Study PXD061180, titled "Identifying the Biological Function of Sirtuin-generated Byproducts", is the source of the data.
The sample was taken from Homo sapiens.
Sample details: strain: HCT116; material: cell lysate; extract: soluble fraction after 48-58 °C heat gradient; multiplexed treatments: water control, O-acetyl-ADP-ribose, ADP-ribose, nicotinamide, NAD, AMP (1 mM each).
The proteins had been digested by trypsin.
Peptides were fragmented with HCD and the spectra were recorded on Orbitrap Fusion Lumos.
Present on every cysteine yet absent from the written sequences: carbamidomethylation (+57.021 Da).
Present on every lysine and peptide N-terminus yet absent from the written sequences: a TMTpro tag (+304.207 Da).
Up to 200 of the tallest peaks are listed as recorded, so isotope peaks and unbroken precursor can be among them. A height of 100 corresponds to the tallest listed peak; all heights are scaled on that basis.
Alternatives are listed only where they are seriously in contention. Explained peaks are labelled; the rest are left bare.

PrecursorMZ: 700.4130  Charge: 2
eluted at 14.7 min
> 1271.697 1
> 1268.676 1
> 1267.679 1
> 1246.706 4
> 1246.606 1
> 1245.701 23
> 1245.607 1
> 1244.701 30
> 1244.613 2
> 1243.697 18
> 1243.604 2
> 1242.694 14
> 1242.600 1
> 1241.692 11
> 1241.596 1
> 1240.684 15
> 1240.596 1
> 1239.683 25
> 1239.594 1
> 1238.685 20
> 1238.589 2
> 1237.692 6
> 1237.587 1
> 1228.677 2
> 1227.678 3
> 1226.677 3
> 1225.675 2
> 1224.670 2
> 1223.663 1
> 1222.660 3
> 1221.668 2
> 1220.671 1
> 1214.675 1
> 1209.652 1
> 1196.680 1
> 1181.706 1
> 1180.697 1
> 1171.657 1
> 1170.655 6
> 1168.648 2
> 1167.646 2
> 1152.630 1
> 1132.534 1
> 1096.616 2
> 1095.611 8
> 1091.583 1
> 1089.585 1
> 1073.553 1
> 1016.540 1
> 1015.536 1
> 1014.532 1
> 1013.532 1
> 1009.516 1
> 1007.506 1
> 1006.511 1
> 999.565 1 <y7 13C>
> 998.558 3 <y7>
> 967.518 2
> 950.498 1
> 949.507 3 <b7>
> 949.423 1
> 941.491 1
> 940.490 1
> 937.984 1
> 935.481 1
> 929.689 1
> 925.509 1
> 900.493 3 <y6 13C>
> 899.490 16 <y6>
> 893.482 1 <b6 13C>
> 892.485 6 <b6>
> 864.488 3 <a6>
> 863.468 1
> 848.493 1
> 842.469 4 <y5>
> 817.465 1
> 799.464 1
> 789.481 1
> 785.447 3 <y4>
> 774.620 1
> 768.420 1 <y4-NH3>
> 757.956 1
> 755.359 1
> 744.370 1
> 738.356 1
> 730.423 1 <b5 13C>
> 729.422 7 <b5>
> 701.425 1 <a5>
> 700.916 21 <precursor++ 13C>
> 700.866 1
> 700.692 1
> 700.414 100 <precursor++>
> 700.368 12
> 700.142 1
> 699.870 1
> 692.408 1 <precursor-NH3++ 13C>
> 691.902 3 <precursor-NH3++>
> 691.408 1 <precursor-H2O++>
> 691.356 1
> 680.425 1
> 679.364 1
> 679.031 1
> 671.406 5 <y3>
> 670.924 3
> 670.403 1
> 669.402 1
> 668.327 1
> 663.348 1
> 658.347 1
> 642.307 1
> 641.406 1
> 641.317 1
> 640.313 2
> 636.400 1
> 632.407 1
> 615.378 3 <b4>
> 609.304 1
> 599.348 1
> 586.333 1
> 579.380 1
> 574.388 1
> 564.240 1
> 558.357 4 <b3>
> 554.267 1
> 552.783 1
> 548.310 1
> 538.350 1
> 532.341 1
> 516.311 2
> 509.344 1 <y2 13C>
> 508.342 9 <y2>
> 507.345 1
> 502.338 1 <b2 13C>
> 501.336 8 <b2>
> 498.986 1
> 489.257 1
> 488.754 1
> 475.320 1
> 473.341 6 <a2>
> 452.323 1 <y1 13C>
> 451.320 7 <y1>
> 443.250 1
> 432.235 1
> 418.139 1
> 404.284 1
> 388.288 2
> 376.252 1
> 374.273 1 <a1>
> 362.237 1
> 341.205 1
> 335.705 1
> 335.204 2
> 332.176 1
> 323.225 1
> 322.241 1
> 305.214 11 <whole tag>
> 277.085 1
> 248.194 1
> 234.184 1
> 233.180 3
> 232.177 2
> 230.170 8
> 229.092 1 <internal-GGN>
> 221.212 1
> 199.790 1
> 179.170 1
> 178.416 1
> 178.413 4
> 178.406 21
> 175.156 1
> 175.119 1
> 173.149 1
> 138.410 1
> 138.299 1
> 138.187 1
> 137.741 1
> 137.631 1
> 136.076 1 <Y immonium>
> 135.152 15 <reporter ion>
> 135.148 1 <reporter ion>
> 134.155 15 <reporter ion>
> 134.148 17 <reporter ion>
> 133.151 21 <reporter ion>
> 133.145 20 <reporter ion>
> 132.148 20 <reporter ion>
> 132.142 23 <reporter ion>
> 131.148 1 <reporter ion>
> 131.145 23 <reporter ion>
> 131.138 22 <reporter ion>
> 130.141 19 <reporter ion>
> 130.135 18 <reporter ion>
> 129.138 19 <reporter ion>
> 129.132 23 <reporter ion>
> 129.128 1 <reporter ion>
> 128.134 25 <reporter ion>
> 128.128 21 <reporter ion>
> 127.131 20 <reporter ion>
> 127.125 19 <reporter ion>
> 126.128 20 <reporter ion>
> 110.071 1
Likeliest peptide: PVGGNYGK (prob. 99%)
Modified residues: only the fixed ones | Molecular formula: C51[13C]14H104N12[15N]4O17 | Error: -0.1 ppm | Intensity explained: 63% | Backbone bonds with an ion: 7 of 7 | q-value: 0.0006 | Residues whose order the peaks leave open: none